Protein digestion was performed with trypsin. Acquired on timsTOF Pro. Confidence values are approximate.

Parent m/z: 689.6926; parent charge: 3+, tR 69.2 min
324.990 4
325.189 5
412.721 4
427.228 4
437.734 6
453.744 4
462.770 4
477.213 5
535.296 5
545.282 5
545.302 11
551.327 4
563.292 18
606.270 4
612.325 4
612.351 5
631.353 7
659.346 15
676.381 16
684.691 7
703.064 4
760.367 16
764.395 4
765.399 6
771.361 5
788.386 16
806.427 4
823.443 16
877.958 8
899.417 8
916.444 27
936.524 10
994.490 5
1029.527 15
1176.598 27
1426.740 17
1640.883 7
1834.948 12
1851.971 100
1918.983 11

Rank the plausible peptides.
NTPNLTHLFLQENQLER (high, 99%)

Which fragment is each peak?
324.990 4 ?
325.189 5 ?
412.721 4 ?
427.228 4 ?
437.734 6 ?
453.744 4 ?
462.770 4 ?
477.213 5 ?
535.296 5 ?
545.282 5 ?
545.302 11 y4
551.327 4 ?
563.292 18 int. PNLTH
606.270 4 ?
612.325 4 ?
612.351 5 ?
631.353 7 ?
659.346 15 y5
676.381 16 ?
684.691 7 ?
703.064 4 ?
760.367 16 b7-H2O
764.395 4 y12++
765.399 6 ?
771.361 5 y6-NH3
788.386 16 y6
806.427 4 ?
823.443 16 ?
877.958 8 y14++
899.417 8 y7-NH3
916.444 27 y7
936.524 10 ?
994.490 5 ?
1029.527 15 y8
1176.598 27 y9
1426.740 17 y11
1640.883 7 ?
1834.948 12 y15-NH3
1851.971 100 y15
1918.983 11 ?

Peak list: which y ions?
y4, y5, y6, y7, y8, y9, y11, y12, y14 and y15.

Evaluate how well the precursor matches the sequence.
Expected m/z 689.6921; deviation +0.7 ppm.

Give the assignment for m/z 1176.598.
m/z: 1176.598 | Ion: y9 | Description: the last 9 residues (FLQENQLER), charge 1+